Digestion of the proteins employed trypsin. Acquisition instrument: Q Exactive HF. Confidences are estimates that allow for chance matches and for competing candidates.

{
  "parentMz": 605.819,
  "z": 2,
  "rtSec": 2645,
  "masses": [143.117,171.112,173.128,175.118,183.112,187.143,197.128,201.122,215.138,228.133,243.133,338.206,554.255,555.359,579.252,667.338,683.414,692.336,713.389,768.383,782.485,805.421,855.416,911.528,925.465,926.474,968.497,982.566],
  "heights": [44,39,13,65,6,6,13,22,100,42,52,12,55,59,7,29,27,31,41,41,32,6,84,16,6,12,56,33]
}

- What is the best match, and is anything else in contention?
    ELLSTITYDR: 0.99

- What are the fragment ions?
  internal LS-CO: 173.128
y1: 175.118
internal LS-H2O: 183.112
internal LS: 201.122
a2: 215.138
b2: 243.133
b3-H2O: 338.206
y4: 554.255
y5: 667.338
y6: 768.383
y7: 855.416
y8: 968.497

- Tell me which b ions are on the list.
  b2.